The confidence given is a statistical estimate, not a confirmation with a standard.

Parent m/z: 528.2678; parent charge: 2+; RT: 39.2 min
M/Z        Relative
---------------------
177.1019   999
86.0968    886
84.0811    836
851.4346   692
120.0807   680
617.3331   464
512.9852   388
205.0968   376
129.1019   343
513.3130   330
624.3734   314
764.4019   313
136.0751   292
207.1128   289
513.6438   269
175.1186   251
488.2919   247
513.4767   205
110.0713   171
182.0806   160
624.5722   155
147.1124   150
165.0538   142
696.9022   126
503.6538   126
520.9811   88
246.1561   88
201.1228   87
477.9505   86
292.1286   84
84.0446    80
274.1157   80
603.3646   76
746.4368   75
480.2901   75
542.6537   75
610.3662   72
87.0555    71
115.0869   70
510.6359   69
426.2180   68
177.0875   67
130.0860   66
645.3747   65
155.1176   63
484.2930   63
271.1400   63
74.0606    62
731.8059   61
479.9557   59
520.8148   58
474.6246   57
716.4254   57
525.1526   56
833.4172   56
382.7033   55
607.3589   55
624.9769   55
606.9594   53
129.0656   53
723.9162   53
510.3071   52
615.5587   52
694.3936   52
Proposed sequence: GFSFEK[GG]AR
How sure: 99%
PTMs: a diglycine remnant of ubiquitin on K6
Elemental formula: C47H70N14O14
Theoretical neutral mass: 1054.5196 Da
Error: +1.4 ppm
Share of listed intensity explained: 38%
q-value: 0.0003
Protein: SH3 domain-binding protein 2 (Sh3bp2, Q06649)
Protein positions: 423-430
Neutral mass: 1054.521 Da
Matched peaks:
- 177.1019: a2
- 851.4346: y6
- 120.0807: F immonium
- 617.3331: y4
- 205.0968: b2
- 764.4019: y5
- 175.1186: y1
- 488.2919: y3
- 246.1561: y2
- 292.1286: b3
- 84.0446: E-H2O immonium
- 274.1157: b3-H2O
- 426.2180: y6²⁺
- 833.4172: y6-H2O
- 382.7033: y5²⁺

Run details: Organism: Mus musculus. Sample conditions: material: macrophages; treatment: interleukin-4; extract: K-ε-GG ubiquitin remnant peptide enrichment. Peptides were generated by digestion with trypsin. Spectra were acquired by HCD fragmentation; the instrument was Q Exactive.